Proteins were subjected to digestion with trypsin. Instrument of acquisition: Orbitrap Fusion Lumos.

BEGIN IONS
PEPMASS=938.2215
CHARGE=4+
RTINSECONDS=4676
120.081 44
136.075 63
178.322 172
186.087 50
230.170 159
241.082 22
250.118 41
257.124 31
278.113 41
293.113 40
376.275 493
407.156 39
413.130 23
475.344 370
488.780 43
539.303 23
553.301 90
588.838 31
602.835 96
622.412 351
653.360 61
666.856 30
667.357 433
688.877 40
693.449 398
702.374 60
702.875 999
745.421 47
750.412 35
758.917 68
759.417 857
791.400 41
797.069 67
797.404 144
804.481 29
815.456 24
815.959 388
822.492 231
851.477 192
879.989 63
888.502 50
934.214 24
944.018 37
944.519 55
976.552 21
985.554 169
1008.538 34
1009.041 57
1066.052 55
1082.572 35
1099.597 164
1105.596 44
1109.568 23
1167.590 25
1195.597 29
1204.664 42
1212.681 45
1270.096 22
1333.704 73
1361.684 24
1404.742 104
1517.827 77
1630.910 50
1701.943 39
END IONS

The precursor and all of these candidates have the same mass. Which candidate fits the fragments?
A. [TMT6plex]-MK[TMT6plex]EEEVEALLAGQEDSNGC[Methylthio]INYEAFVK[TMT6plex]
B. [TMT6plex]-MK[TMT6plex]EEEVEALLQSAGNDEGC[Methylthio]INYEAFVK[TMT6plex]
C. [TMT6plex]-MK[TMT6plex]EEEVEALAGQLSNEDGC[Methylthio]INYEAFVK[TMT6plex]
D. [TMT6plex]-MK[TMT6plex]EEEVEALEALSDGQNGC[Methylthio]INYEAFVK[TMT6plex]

[TMT6plex]-MK[TMT6plex]EEEVEALLAGQEDSNGC[Methylthio]INYEAFVK[TMT6plex], labeled A. The matched b and y ions number 30 for A, 24 for B, 22 for C and 22 for D.

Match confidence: very high
Ion assignments: 702.875 is b8^2+, 759.417 is b9^2+, 376.275 is y1, 667.357 is b7^2+, 693.449 is y4, 815.959 is b10^2+, 475.344 is y2, 622.412 is y3, 822.492 is y5, 851.477 is b11^2+, 985.554 is y6, 1099.597 is y7, 230.170 is cleaved tag, 1404.742 is b8, 602.835 is b6^2+, 553.301 is b5^2+, 1517.827 is b9, 1333.704 is b7, 136.075 is Imm-Y, 879.989 is b12^2+, 1009.041 is b14^2+ isotope, 944.519 is b13^2+ isotope, 1066.052 is b15^2+, 1630.910 is b10, 186.087 is internal GQ, 1212.681 is y8, 120.081 is Imm-F, 1105.596 is b5, 488.780 is b4^2+, 1204.664 is b6, 250.118 is internal NY-CO, 278.113 is internal NY, 293.113 is internal YE, 1701.943 is b11, 407.156 is internal NYE, 944.018 is b13^2+, 750.412 is b9-H2O^2+, 1082.572 is y7-NH3, 1008.538 is b14^2+, 257.124 is internal AGQ, 804.481 is y5-H2O, 1361.684 is y9, 1109.568 is b16^2+, 976.552 is b4